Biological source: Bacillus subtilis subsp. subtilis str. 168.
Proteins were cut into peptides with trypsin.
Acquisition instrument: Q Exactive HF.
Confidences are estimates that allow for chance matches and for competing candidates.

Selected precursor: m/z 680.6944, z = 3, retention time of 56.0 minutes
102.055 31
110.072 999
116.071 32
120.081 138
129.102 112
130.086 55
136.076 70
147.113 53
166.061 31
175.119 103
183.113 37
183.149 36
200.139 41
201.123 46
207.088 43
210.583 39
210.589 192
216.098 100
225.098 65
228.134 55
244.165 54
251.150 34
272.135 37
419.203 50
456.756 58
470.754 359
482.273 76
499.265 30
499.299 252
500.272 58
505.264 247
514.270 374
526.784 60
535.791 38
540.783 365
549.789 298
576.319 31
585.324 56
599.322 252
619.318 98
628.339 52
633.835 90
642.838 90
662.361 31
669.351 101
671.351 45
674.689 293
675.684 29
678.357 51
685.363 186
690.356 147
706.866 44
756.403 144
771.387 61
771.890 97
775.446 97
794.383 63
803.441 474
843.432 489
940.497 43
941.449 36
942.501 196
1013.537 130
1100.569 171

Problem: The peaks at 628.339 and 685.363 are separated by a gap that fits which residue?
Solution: Measured gap 57.024 versus residue mass 57.021: a match to glycine (G).

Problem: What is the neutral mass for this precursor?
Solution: 2039.061 Da. Working: subtract the proton mass 1.00728 from the m/z, then multiply by 3.

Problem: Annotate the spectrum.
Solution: imm E 102.055, imm H 110.072, imm F 120.081, y1 175.119, internal LS-H2O 183.113, internal LN-CO 200.139, internal LS 201.123, internal HS-H2O 207.088, internal SAG 216.098, internal HS 225.098, internal LN 228.134, internal LH 251.150, y2-NH3 272.135, b3 419.203, b8²⁺ 470.754, y4-NH3 482.273, y4 499.299, b9-H2O²⁺ 505.264, b9²⁺ 514.270, b10-H2O²⁺ 540.783, b10²⁺ 549.789, b11²⁺ 599.322, b5 619.318, y5 628.339, b12-H2O²⁺ 633.835, b12²⁺ 642.838, a6 662.361, b13-H2O²⁺ 669.351, precursor-H2O³⁺ 674.689, b13²⁺ 678.357, y6 685.363, b6 690.356, b14²⁺ 706.866, y7 756.403, b15²⁺ 771.387, b15²⁺ iso1 771.890, a7 775.446, b7 803.441, y8 843.432, b8 940.497, y9 942.501, y10 1013.537, y11 1100.569

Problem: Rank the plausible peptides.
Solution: RFDLSALHSAVSAGEPLNR (99%)

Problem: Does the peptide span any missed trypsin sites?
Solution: Count: 1. Location: after R1.

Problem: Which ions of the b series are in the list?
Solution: b3, b5, b6, b7, b8, b9, b10, b11, b12, b13, b14 and b15.

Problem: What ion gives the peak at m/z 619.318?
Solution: The identity of the m/z 619.318 peak is b5: the first 5 residues (RFDLS), charge 1+.

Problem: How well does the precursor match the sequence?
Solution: +3.2 ppm, based on a calculated m/z of 680.6922.